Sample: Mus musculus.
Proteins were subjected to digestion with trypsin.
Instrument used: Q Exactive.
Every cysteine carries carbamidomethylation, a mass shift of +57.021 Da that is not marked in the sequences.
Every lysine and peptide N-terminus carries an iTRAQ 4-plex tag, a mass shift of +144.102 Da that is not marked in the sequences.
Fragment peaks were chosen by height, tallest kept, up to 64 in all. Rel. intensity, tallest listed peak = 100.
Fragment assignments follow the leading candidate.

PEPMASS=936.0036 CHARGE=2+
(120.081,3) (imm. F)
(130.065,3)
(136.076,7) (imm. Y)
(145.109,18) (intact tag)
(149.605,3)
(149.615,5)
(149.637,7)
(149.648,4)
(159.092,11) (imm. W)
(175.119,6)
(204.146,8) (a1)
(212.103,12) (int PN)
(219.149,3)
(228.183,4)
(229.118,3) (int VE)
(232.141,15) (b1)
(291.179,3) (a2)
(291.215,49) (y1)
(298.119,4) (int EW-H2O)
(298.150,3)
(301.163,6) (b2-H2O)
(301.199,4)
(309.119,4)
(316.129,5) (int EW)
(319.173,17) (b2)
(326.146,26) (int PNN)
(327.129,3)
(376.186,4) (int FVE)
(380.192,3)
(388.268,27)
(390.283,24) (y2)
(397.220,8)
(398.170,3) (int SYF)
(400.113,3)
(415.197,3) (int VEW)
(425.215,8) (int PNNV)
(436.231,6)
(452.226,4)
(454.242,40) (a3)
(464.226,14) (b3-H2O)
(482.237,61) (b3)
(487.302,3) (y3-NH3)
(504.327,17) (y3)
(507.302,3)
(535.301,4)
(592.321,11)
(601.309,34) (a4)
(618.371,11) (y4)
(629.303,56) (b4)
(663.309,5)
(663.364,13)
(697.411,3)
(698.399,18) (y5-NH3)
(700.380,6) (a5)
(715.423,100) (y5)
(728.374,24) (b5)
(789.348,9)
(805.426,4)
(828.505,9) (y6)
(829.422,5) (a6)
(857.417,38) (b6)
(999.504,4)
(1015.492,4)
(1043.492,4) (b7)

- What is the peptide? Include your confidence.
  SSYFVEWIPNNVK
Confidence: confident

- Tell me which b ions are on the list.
  b1, b2, b3, b4, b5, b6 and b7.